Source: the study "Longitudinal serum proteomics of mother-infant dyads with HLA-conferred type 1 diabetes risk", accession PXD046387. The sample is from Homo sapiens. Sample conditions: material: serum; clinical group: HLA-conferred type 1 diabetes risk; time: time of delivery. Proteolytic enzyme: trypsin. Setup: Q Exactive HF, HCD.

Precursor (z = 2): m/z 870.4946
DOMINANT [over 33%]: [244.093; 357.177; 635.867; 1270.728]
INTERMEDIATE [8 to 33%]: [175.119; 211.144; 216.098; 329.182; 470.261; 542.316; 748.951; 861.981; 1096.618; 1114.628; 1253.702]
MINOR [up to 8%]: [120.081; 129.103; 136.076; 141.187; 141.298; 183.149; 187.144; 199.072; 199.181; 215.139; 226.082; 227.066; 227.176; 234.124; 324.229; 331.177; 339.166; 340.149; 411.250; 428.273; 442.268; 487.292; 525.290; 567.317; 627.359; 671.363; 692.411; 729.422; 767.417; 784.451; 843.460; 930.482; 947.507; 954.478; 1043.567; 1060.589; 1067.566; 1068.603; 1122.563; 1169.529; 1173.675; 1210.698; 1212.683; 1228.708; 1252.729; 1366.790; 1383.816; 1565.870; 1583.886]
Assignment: NELIPLIYLENPRR
Estimated confidence: 99%
Formula: C79H130N22O22
Error: +0.9 ppm
Backbone bonds with an ion: 10 of 13
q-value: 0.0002
From protein: Pregnancy zone protein (PZP, P20742)
Protein's organism: Homo sapiens
Annotation: 136.076 Y immonium, 175.119 y1, 183.149 int IP-CO, 199.181 int LI-CO, 211.144 int IP, 216.098 a2, 226.082 b2-H2O, 227.066 b2-NH3, 227.176 int LI, 244.093 b2, 324.229 int LIP, 329.182 a3, 339.166 b3-H2O, 340.149 b3-NH3, 357.177 b3, 411.250 y3-NH3, 428.273 y3, 442.268 a4, 470.261 b4, 487.292 int PLIY, 525.290 y4-NH3, 542.316 y4, 567.317 b5, 627.359 y10-NH3(2+), 635.867 y10(2+), 671.363 y5, 692.411 y11(2+), 729.422 int PLIYLE, 748.951 y12(2+), 767.417 y6-NH3, 861.981 precursor-NH3(2+), 930.482 y7-NH3, 947.507 y7, 1043.567 y8-NH3, 1060.589 y8, 1173.675 y9, 1252.729 y10-H2O, 1253.702 y10-NH3, 1270.728 y10, 1366.790 y11-NH3, 1383.816 y11, 1565.870 b13